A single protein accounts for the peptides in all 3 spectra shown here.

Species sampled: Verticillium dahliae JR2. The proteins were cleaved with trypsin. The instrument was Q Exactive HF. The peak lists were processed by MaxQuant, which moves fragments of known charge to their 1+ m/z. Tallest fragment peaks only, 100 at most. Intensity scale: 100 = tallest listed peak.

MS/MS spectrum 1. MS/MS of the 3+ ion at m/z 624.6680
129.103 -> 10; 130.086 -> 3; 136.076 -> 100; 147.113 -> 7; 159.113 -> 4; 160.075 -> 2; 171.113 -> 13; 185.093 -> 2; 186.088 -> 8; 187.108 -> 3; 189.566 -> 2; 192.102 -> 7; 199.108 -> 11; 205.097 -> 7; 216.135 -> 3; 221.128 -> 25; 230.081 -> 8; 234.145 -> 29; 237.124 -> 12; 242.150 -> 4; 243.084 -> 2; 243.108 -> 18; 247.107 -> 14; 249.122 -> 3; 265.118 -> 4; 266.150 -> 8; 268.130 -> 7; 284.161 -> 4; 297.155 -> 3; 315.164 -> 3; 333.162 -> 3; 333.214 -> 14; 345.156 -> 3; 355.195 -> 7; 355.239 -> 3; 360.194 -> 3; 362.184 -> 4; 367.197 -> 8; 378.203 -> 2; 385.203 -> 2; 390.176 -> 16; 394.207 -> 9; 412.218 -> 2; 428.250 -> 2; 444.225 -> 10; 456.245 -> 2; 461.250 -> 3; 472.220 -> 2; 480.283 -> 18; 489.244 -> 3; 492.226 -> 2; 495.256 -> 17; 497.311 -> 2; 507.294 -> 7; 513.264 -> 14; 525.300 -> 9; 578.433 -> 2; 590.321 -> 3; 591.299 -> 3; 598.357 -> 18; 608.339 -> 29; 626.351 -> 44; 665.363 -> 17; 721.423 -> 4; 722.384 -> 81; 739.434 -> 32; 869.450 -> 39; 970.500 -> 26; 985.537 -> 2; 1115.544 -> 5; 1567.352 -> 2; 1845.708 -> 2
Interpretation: TPSVAGIIYTFGGQFVSK [very high, 99%]
Ions assigned:
129.103 y1-H2O
130.086 y1-NH3
136.076 immonium Y
147.113 y1
159.113 internal SV-CO
171.113 a2
185.093 internal PS
186.088 internal GQ
187.108 internal SV
199.108 b2
205.097 internal FG
216.135 y2-H2O
221.128 internal TF-CO
234.145 y2
237.124 internal YT-CO
242.150 internal AGI
243.108 internal GGQ
247.107 internal YT-H2O
249.122 internal TF
265.118 internal YT
266.150 internal PSV-H2O
268.130 b3-H2O
284.161 internal PSV
315.164 internal SVAG
333.214 y3
355.195 internal PSVA
360.194 internal IYT-H2O
367.197 b4-H2O
378.203 internal IYT
385.203 b4
390.176 internal FGGQ
412.218 internal PSVAG
428.250 a5
456.245 b5
480.283 y4
495.256 b6-H2O
513.264 b6
525.300 internal PSVAGI
590.321 y5-H2O
598.357 a7
608.339 y5
626.351 b7
665.363 y6
721.423 b8-H2O
722.384 y7
739.434 b8
869.450 y8
970.500 y9
985.537 b10-H2O
1115.544 y10-H2O

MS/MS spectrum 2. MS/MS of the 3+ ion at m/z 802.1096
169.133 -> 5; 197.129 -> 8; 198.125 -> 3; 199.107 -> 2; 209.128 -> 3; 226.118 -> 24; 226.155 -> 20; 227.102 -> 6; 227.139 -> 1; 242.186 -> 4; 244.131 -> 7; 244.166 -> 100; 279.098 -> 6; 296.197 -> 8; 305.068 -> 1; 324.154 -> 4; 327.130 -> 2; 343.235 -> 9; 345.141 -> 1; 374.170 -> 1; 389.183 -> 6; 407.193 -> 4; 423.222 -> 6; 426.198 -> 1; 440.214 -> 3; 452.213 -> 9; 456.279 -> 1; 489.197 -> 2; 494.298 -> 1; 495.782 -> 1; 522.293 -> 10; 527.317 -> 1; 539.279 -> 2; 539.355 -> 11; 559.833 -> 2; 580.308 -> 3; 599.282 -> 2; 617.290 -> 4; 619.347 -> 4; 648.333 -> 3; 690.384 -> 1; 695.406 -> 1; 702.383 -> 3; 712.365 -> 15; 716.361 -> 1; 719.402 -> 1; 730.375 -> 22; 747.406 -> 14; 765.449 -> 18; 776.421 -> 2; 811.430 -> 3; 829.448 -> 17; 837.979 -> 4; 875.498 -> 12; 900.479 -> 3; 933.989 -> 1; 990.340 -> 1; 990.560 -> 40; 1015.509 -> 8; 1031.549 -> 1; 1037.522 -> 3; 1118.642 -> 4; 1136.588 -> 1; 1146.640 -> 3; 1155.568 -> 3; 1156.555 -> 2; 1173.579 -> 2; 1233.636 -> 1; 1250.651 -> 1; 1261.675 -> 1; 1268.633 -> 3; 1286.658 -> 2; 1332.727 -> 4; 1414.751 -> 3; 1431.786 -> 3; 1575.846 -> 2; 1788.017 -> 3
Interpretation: (pyro)-QVYDKLVADGTIKPQPEPVVPK [very high, 99%]
Ions assigned:
169.133 internal PV-CO
197.129 internal PV
198.125 internal PQ-CO
199.107 internal PE-CO
226.118 internal PQ
226.155 y2-H2O
227.102 internal PE
227.139 y2-NH3
242.186 internal KL
244.131 internal DK
244.166 y2
279.098 internal YD
296.197 internal PVV
324.154 internal PEP
343.235 y3
345.141 internal ADGT
374.170 b3
407.193 internal YDK
423.222 internal PEPV
452.213 internal PQPE
456.279 internal DKLV
489.197 b4
495.782 y9^2
522.293 internal PEPVV
539.355 y5
559.833 y10^2
599.282 b5-H2O
617.290 b5
619.347 internal PEPVVP
648.333 internal PQPEPV
695.406 y13^2
702.383 a6
712.365 b6-H2O
730.375 b6
747.406 b14-H2O^2
765.449 y7
811.430 b7-H2O
829.448 b7
837.979 y16^2
875.498 y8-H2O
900.479 b8
990.560 y9
1015.509 b9
1031.549 b19^2
1118.642 y10
1155.568 b11-H2O
1156.555 b11-NH3
1173.579 b11
1268.633 b12-H2O
1286.658 b12
1414.751 b13
1788.017 y17

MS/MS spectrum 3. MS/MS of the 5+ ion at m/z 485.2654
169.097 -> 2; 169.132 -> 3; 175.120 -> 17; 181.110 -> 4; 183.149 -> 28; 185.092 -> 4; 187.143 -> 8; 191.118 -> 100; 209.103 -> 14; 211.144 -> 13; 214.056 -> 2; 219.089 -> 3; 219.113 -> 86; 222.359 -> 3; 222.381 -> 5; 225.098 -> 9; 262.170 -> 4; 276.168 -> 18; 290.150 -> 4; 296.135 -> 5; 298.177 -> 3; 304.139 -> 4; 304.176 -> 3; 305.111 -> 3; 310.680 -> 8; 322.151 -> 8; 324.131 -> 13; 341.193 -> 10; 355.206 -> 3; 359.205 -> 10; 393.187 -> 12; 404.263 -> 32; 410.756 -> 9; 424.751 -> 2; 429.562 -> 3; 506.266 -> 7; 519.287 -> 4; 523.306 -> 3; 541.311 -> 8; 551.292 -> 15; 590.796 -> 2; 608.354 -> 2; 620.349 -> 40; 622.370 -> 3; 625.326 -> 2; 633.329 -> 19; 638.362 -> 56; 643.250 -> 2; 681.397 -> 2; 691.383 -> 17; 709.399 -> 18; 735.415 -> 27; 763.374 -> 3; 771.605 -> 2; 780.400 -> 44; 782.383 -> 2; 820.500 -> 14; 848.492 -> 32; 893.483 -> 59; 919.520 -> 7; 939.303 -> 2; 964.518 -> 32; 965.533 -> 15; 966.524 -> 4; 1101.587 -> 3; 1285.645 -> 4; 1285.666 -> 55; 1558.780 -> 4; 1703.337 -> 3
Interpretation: FAAPSRPLSPLPSHALFNDKTR [very high, 99%]
Ions assigned:
169.097 internal AP
175.120 y1
181.110 internal HA-CO
183.149 internal PL-CO
185.092 internal PS
191.118 a2
209.103 internal HA
211.144 internal PL
219.113 b2
225.098 internal SH
276.168 y2
290.150 b3
296.135 internal SHA
298.177 internal PLS
304.139 internal PSH-H2O
322.151 internal PSH
341.193 internal PSR
393.187 internal PSHA
404.263 y3
519.287 y4
551.292 y9^2
633.329 y5
638.362 internal PSRPLS
735.415 y20^3
763.374 y6-NH3
780.400 y6
893.483 y7
964.518 y8
966.524 y17-NH3^2
1101.587 y9
1285.666 y11

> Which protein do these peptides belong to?
ATP citrate synthase (BJF96_g365, A0A2J8D2Y1).

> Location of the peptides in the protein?
FAAPSRPLSPLPSHALFNDKTR (19-40), TPSVAGIIYTFGGQFVSK (65-82), QVYDKLVADGTIKPQPEPVVPK (341-362).

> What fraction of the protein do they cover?
62 of 655 residues covered (9%).